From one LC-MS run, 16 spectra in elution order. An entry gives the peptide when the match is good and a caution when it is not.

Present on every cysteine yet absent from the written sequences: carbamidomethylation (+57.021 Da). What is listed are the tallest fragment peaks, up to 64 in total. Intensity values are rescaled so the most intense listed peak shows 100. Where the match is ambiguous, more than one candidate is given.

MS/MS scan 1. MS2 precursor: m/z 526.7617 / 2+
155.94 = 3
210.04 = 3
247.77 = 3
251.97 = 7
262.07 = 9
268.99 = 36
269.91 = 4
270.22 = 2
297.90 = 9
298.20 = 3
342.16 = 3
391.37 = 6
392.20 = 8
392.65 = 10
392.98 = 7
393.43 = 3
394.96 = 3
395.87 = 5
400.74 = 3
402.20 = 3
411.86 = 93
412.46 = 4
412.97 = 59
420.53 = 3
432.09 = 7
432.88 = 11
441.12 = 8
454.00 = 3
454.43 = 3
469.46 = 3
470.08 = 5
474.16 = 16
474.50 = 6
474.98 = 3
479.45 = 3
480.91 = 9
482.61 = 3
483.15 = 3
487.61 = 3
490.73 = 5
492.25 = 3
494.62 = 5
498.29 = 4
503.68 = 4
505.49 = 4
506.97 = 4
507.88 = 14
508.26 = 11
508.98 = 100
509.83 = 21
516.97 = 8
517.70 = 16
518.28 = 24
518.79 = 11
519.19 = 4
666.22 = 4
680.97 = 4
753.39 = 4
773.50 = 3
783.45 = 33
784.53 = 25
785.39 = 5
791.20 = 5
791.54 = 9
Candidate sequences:
* GNQSFKESR (0.90)
Calculated monoisotopic mass: 1051.5047 Da
Share of listed intensity explained: 7%
Marked peaks: precursor-H2O 2+ = 517.70; y_2 = 262.07; b_7 = 791.54; y_7 2+ = 441.12; y_5 = 666.22; y_6 = 753.39

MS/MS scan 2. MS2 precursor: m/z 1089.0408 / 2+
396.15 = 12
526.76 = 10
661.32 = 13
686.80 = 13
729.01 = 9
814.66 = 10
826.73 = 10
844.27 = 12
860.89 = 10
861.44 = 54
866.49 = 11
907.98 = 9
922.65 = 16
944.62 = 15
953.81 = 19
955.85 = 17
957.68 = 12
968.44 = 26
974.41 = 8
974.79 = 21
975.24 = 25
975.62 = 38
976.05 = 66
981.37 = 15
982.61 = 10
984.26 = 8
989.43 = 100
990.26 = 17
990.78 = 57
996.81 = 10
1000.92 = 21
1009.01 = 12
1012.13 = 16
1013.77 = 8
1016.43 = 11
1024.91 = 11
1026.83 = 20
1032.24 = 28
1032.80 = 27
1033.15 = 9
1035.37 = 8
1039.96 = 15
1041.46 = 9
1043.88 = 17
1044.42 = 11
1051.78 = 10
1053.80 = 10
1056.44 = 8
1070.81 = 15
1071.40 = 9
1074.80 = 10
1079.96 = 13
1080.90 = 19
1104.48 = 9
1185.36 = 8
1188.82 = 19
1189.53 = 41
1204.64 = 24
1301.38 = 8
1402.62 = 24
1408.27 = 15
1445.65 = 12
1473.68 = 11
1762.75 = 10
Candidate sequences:
* VSTGASSNAAKVDGPSSAEGKEK (0.90)
Calculated monoisotopic mass: 2176.0608 Da
Share of listed intensity explained: 20%
Marked peaks: y_10 = 989.43; y_14 = 1402.62; b_13 = 1188.82; y_10 isotope = 990.26; precursor-H2O 2+ = 1079.96; y_6 = 661.32; b_11-NH3 = 957.68; y_15 = 1473.68; y_11 = 1104.48; b_11 = 974.41

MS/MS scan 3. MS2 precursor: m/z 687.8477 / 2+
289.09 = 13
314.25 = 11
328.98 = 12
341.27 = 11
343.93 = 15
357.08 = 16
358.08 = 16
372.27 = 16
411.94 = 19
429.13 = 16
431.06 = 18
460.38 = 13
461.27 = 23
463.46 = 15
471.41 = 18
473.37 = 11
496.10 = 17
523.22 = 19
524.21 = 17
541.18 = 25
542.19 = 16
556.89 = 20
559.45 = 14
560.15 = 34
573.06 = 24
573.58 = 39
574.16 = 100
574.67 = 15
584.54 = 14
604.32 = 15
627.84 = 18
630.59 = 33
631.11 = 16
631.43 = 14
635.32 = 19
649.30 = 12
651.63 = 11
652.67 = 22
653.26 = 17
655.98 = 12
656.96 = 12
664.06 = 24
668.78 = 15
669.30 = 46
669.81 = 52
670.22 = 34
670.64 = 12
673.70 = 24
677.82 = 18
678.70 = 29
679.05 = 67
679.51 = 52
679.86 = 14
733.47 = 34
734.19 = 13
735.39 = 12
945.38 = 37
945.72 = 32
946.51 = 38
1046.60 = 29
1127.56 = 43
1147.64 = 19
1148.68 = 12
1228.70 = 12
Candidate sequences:
* NLTTPDERAETK (0.90)
Calculated monoisotopic mass: 1373.6787 Da
Share of listed intensity explained: 27%
Marked peaks: y_10 2+ = 574.16; precursor-H2O 2+ = 679.05; b_10 = 1127.56; y_8 = 945.38; y_6 = 733.47; y_9 = 1046.60; y_10 = 1147.64; y_11 2+ = 631.11; y_5 = 604.32; y_10 isotope = 1148.68; b_11 = 1228.70; y_8 2+ = 473.37

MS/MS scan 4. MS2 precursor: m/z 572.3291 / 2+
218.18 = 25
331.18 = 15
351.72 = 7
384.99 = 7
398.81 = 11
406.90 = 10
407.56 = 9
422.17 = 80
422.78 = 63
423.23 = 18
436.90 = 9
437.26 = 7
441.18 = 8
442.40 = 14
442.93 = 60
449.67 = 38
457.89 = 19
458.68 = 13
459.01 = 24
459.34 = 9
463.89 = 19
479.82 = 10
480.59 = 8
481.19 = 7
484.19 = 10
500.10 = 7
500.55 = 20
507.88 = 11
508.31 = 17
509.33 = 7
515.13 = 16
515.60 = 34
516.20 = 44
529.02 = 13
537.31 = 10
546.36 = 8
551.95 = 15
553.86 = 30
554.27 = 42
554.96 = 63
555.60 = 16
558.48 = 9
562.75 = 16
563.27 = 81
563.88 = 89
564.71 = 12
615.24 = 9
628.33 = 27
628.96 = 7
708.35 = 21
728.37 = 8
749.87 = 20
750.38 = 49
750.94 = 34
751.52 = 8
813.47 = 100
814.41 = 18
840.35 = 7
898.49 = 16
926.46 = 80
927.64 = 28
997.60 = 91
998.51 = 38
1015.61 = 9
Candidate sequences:
* SGDRLVGQIAK (0.99)
Calculated monoisotopic mass: 1142.6408 Da
Share of listed intensity explained: 41%
Marked peaks: b_8 = 813.47; b_10 = 997.60; precursor-H2O 2+ = 563.27; b_9 = 926.46; y_8 2+ = 442.93; y_5 = 516.20; b_10 isotope = 998.51; b_9 isotope = 927.64; b_6 = 628.33; y_2 = 218.18; y_9 2+ = 500.55; b_8 isotope = 814.41; y_3 = 331.18; y_10 2+ or b_5 = 529.02; y_4 = 459.34; y_6 = 615.24; y_7 = 728.37; y_4-H2O = 441.18

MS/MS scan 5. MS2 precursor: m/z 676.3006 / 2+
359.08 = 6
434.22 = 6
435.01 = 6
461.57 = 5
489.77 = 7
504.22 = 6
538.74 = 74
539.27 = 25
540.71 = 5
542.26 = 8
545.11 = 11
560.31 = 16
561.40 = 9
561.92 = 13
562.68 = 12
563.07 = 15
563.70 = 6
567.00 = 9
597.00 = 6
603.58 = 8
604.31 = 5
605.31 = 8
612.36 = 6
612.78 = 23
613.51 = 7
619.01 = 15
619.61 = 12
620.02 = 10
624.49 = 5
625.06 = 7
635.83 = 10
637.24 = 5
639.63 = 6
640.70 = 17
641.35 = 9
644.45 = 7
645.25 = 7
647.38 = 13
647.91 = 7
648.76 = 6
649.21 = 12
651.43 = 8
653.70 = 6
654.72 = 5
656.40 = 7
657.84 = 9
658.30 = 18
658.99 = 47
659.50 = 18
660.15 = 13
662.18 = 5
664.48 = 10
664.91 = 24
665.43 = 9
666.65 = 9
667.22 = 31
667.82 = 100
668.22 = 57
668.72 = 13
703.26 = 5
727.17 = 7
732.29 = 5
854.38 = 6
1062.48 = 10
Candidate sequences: unknown

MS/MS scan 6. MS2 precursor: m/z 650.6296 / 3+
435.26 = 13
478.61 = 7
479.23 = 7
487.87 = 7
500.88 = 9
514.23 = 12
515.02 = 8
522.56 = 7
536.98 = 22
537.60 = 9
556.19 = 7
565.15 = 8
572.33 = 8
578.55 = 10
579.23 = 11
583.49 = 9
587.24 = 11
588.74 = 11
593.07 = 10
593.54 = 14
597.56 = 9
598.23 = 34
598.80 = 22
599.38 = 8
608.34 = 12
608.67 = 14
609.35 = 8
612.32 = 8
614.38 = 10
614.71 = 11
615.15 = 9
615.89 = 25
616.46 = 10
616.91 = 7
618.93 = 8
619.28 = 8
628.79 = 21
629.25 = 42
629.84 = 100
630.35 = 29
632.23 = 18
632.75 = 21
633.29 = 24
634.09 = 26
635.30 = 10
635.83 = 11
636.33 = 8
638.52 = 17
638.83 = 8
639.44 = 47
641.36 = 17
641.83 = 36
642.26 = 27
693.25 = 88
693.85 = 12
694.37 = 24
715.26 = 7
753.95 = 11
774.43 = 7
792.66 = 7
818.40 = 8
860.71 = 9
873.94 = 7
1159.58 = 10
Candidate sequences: no confident match

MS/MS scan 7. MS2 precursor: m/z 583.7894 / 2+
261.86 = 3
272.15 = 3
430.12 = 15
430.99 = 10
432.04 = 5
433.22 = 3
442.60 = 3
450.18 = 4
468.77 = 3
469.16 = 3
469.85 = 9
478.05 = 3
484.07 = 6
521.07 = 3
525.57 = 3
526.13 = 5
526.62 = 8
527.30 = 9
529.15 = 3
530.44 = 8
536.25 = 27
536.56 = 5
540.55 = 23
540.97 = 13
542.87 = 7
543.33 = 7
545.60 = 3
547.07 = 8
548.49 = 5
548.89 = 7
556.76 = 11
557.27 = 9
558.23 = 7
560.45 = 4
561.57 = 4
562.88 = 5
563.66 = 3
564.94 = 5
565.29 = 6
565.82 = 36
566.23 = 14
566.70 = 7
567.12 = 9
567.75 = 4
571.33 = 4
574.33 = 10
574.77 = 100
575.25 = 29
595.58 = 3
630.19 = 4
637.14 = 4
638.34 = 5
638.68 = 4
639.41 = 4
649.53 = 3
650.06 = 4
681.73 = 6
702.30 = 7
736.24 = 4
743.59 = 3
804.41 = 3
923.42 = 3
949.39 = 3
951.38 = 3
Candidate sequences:
* QSFSSSLPDAK (0.75)
* something else (0.25)
Marked peaks: precursor-H2O 2+ = 574.77; y_4 = 430.12; y_5 = 543.33; y_6 = 630.19; b_4 = 450.18; y_9 = 951.38; y_8 = 804.41; b_9 = 949.39

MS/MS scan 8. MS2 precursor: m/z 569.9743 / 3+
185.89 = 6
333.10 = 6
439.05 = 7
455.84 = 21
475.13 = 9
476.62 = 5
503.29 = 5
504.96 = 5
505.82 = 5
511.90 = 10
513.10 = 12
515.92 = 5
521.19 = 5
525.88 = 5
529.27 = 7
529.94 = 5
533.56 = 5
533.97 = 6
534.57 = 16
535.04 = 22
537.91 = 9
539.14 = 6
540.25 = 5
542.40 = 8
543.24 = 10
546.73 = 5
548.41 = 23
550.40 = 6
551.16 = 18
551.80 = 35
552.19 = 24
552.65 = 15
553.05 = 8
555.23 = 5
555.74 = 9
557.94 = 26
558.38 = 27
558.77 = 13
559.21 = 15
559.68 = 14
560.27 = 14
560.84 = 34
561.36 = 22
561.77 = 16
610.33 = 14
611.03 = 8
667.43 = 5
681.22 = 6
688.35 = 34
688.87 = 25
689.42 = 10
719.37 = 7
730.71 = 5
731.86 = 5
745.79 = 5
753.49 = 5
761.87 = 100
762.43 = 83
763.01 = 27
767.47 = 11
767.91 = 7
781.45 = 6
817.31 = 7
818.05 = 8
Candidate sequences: unassigned

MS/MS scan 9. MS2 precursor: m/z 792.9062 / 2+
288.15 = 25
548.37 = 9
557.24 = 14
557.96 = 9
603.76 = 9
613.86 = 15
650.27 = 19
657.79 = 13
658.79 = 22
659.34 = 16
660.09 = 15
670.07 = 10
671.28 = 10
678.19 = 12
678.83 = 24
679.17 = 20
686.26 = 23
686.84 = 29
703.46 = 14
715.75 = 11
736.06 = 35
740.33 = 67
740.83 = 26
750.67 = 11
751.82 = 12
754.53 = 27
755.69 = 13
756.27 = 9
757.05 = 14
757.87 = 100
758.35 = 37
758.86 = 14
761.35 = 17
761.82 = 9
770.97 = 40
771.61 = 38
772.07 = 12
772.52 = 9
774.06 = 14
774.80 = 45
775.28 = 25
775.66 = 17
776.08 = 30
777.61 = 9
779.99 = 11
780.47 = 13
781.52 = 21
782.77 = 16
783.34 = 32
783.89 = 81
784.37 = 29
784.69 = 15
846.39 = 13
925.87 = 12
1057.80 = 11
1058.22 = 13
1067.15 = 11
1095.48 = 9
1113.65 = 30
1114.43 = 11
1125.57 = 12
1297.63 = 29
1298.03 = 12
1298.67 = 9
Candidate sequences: not identified

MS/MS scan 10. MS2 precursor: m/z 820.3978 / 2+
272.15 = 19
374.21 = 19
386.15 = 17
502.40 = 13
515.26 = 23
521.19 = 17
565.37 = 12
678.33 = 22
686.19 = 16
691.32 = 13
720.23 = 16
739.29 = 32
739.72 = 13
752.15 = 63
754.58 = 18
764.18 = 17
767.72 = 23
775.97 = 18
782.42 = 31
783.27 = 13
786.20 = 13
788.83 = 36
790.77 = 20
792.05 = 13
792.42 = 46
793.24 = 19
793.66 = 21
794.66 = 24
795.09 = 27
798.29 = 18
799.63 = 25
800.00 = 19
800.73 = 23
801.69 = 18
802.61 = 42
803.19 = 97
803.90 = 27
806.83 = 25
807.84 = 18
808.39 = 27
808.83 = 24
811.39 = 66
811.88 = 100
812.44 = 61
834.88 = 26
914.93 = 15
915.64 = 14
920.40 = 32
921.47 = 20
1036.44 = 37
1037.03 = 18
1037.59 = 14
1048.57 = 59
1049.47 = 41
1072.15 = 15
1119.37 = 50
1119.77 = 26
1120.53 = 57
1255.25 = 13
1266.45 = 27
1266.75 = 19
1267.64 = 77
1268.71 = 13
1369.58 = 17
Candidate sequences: not identified

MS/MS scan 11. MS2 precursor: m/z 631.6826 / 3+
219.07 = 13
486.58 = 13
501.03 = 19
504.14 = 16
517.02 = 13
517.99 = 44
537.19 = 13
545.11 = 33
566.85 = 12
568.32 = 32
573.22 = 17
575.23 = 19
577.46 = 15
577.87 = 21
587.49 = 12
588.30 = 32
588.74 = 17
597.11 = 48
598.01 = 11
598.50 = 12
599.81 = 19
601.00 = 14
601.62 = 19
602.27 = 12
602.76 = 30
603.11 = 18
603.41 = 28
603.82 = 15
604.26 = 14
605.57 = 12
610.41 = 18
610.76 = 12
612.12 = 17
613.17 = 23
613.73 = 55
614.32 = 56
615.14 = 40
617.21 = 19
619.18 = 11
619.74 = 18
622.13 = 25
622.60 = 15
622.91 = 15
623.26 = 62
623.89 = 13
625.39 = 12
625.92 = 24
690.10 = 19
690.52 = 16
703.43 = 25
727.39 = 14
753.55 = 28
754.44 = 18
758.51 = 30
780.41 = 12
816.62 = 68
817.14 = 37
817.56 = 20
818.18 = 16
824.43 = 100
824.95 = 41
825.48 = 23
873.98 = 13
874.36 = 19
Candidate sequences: unassigned

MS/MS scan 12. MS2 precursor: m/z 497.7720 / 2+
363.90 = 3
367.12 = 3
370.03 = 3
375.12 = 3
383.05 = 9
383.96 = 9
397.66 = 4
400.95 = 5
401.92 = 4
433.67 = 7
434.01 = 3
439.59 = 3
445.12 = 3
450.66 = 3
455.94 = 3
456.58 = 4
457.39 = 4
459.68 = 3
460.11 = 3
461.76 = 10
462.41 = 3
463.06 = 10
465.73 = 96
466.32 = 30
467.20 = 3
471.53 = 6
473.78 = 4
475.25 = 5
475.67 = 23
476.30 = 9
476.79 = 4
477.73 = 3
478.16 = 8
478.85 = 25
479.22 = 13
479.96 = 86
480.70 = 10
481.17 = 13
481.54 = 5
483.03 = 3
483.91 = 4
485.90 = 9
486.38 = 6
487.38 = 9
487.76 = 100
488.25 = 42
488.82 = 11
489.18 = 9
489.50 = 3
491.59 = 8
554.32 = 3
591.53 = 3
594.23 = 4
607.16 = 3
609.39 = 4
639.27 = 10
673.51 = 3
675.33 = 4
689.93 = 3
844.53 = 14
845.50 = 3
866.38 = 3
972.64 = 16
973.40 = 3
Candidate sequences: unidentified

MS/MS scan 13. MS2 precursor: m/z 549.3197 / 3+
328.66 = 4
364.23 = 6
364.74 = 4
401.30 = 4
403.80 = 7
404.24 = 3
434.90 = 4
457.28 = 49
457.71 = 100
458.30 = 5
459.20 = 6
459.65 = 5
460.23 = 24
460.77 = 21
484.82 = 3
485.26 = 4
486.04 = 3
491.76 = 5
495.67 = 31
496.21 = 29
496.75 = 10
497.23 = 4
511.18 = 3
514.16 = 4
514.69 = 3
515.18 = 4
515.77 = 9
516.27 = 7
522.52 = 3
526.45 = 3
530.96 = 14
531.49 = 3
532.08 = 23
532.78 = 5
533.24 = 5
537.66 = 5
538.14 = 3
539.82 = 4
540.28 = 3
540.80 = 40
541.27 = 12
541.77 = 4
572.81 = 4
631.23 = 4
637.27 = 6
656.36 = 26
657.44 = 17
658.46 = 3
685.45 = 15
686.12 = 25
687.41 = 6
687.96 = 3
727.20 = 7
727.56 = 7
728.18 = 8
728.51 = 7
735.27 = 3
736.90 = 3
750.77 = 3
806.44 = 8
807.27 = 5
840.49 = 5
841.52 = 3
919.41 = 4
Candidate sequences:
* EFPELLSIKESLIK (0.75)
* something else (0.25)
Marked peaks: y_12 3+ = 457.71; y_4 = 460.23; y_9 2+ = 515.77

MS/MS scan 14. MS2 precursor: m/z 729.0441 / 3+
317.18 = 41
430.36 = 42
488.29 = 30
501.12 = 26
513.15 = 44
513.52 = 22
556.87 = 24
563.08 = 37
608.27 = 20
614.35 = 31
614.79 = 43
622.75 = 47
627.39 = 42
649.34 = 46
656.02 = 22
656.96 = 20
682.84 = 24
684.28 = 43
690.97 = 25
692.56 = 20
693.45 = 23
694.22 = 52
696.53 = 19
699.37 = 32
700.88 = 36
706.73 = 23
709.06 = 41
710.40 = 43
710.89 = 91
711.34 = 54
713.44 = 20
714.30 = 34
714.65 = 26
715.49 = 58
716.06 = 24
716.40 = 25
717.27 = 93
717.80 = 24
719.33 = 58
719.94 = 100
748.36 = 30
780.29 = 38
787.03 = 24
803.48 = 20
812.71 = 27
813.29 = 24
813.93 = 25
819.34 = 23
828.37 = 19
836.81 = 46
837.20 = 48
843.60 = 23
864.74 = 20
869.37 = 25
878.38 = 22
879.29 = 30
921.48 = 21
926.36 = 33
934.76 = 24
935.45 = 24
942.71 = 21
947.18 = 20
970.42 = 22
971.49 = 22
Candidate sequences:
* QLEAACPGVVSCADILALAAR (0.90)
Calculated monoisotopic mass: 2184.1031 Da
Share of listed intensity explained: 14%
Marked peaks: y_16 2+ = 837.20; y_4 = 430.36; y_3 = 317.18; b_9 = 926.36; y_6 = 614.35; y_5 = 501.12; b_11 2+ = 556.87; b_19 2+ = 970.42; b_17 2+ = 878.38; b_10 2+ = 513.52

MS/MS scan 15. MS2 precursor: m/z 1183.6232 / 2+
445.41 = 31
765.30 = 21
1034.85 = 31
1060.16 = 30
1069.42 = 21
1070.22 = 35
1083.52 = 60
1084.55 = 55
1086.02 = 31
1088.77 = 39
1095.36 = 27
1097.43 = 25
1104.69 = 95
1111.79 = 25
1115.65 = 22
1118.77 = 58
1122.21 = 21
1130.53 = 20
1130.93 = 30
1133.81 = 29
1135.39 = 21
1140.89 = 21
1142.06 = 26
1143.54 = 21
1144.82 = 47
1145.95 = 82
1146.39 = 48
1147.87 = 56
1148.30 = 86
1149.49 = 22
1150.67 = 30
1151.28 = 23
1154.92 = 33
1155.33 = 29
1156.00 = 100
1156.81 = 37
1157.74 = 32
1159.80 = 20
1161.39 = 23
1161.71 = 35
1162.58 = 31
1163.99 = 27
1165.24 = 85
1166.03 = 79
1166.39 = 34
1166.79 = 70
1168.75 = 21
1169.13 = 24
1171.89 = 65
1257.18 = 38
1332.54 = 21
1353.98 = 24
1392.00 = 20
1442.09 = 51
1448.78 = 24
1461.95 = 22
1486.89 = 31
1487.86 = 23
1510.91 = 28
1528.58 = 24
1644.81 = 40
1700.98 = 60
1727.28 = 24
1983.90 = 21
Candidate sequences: none found

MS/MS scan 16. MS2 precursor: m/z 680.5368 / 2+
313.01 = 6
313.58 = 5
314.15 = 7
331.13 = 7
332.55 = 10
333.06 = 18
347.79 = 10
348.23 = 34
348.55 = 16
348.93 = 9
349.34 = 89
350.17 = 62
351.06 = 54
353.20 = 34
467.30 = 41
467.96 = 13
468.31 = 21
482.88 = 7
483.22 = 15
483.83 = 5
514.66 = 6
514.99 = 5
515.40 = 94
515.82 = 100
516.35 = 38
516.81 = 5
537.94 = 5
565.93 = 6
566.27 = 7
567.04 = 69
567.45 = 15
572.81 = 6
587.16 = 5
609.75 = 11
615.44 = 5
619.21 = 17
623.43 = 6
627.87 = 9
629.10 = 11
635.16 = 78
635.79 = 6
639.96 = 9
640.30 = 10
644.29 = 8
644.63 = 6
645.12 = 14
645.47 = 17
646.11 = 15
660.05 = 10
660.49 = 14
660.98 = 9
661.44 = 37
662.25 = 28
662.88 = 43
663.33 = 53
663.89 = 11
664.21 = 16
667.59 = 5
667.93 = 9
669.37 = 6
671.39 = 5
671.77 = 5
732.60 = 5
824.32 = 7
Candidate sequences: not identified

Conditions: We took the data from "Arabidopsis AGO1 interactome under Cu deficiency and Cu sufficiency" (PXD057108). Taxon: Arabidopsis thaliana. Sample conditions: strain: Col-0; material: seedlings; time: 12 days growth; extract: Strep-Tactin affinity purification of TST-AGO1 complexes. Cleavage enzyme: trypsin. MS instrument: Orbitrap Fusion | fragmentation: CID. The fragment scans are low resolution (about ±0.5 m/z).